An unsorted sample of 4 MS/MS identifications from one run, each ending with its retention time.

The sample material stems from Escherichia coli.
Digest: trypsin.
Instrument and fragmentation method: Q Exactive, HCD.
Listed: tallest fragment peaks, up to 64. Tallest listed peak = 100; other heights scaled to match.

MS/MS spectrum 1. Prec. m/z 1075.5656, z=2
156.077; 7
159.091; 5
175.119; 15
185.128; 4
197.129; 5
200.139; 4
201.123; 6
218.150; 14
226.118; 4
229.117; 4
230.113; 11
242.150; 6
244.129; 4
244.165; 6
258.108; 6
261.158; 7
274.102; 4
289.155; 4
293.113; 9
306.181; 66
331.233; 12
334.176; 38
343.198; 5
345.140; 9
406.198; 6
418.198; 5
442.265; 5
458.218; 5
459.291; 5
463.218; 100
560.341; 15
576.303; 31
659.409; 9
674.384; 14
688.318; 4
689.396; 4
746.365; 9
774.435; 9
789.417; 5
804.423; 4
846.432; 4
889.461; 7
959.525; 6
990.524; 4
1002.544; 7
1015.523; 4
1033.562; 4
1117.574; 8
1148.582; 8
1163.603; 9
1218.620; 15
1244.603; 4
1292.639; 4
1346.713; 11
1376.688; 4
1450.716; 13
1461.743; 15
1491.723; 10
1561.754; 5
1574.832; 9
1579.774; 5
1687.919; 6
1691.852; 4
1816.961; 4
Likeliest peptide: [Carbamidomethyl]-IYELLDKTDIDDVTQLAK [probable]
Labelled peaks: 218.150 is y2 | 331.233 is y3 | 459.291 is y4 | 560.341 is y5 | 659.409 is y6 | 774.435 is y7 | 889.461 is y8 | 1002.544 is y9 | 1117.574 is y10 | 1218.620 is y11 | 1346.713 is y12 | 1461.743 is y13 | 1574.832 is y14 | 1687.919 is y15 | 1816.961 is y16 | 990.524 is y17^2 | 334.176 is b2 | 463.218 is b3 | 576.303 is b4 | 689.396 is b5 | 804.423 is b6 | 1033.562 is b8 | 1148.582 is b9 | 1376.688 is b11 | 1491.723 is b12 | 746.365 is b12^2 | 1691.852 is b14 | 846.432 is b14^2 | 200.139 is y2-18 | 201.123 is y2-17 | 442.265 is y4-17 | 306.181 is a2 | 185.128 is int. LA | 229.117 is int. LD | 230.113 is int. TQ | 242.150 is int. QL | 244.129 is int. DK | 293.113 is int. YE | 343.198 is int. TQL | 406.198 is int. YEL
tR = 74.9 min

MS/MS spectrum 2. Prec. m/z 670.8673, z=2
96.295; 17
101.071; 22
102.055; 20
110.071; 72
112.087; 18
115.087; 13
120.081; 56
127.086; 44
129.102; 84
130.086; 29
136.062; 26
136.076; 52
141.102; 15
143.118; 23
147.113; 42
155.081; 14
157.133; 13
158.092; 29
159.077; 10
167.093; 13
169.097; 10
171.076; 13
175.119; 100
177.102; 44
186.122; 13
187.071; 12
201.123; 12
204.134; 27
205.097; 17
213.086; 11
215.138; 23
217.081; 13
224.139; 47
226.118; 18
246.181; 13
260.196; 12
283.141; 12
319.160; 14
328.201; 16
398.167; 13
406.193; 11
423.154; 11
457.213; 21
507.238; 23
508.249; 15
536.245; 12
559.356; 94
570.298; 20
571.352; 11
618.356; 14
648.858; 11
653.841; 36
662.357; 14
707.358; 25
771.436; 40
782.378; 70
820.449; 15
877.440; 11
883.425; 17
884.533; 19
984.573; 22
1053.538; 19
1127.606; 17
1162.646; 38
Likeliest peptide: [Carbamidomethyl]-RNELPDTLGLR [probable]
Labelled peaks: 175.119 is y1 | 559.356 is y5 | 771.436 is y7 | 1127.606 is y10 | 457.213 is b3 | 570.298 is b4 | 782.378 is b6 | 883.425 is b7 | 1053.538 is b9 | 158.092 is y1-17 | 328.201 is y3-17 | 662.357 is parent-17^2 | 102.055 is immonium E | 112.087 is immonium R-17
tR = 39.3 min

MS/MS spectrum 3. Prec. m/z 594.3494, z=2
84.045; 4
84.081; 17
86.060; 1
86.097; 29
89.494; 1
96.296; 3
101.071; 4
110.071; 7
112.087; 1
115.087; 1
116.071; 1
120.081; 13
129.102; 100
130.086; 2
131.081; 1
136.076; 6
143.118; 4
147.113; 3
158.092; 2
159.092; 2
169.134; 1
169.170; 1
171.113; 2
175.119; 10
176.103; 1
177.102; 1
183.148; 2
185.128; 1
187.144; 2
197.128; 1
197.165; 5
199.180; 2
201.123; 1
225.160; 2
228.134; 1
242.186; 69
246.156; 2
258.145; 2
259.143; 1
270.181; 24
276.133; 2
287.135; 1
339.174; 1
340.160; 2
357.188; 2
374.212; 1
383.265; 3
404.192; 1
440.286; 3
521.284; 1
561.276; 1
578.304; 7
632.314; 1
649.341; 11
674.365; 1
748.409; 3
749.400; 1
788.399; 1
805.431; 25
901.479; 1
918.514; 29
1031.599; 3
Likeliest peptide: [Carbamidomethyl]-VLLGVAGFQAR [probable]
Labelled peaks: 175.119 is y1 | 246.156 is y2 | 374.212 is y3 | 521.284 is y4 | 578.304 is y5 | 649.341 is y6 | 748.409 is y7 | 805.431 is y8 | 918.514 is y9 | 1031.599 is y10 | 270.181 is b2 | 383.265 is b3 | 440.286 is b4 | 158.092 is y1-17 | 357.188 is y3-17 | 561.276 is y5-17 | 632.314 is y6-17 | 788.399 is y8-17 | 129.102 is a1 | 242.186 is a2 | 143.118 is int. LG-28 | 171.113 is int. LG | 228.134 is int. GVA | 276.133 is int. FQ | 404.192 is int. AGFQ | 84.045 is immonium Q-17 | 86.097 is immonium L/I | 101.071 is immonium Q | 112.087 is immonium R-17 | 120.081 is immonium F
tR = 59.3 min

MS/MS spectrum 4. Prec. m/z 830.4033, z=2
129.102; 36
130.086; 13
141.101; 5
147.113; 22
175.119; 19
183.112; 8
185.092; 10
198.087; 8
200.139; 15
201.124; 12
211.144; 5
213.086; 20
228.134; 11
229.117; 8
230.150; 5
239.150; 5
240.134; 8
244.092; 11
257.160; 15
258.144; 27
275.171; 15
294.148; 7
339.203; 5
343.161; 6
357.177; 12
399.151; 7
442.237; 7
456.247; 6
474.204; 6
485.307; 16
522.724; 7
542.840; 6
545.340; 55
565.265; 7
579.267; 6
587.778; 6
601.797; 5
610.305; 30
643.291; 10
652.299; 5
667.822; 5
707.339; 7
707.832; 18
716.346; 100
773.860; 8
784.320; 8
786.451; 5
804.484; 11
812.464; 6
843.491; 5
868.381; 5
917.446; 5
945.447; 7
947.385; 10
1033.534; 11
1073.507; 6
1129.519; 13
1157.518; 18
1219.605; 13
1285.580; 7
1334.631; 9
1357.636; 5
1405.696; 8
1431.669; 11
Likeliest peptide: IDPN[Deamidated]GENDRYPLQK [confident]
Labelled peaks: 147.113 is y1 | 275.171 is y2 | 485.307 is y4 | 1033.534 is y8 | 1219.605 is y10 | 610.305 is y10^2 | 1334.631 is y11 | 667.822 is y11^2 | 1431.669 is y12 | 716.346 is y12^2 | 773.860 is y13^2 | 229.117 is b2 | 129.102 is y1-18 | 130.086 is y1-17 | 257.160 is y2-18 | 258.144 is y2-17 | 601.797 is y10-17^2 | 707.339 is y12-18^2 | 707.832 is y12-17^2 | 201.124 is a2 | 185.092 is int. DP-28 | 211.144 is int. PL | 213.086 is int. DP | 244.092 is int. EN | 339.203 is int. PLQ | 399.151 is int. PN[Deamidated]GE
tR = 27.7 min